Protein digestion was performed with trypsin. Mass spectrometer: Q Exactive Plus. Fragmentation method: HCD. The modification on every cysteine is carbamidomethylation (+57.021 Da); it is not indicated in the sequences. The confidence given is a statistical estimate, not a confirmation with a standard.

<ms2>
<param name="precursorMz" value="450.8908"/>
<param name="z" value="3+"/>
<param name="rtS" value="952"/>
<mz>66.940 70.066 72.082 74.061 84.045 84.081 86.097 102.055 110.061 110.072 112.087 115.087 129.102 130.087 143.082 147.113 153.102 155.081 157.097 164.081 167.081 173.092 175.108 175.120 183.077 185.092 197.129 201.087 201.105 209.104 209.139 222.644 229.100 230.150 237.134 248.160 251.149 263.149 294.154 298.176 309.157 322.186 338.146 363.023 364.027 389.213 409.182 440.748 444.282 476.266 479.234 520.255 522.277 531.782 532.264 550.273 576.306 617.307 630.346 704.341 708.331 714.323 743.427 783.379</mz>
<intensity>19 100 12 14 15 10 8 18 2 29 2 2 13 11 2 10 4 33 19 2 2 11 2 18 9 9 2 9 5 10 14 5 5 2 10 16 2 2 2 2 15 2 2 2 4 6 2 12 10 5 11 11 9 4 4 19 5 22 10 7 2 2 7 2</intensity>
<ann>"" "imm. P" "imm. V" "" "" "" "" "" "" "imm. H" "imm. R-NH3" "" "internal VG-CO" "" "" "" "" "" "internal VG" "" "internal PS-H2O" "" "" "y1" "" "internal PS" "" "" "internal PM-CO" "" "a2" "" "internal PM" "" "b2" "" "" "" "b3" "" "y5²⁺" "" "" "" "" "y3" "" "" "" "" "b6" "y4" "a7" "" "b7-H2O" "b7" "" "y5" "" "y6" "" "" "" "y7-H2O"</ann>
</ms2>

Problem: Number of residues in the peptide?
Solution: 14 residues long.

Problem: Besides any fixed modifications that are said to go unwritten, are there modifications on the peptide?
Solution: No modification to report.

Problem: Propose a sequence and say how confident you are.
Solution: HVGAGGAPSPMVDR (0.99)

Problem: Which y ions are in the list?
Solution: y1, y3, y4, y5 and y6.

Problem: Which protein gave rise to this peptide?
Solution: Pectin lyase-related protein (CCNA_03521, A0A0H3CDA9), residues 69 to 82.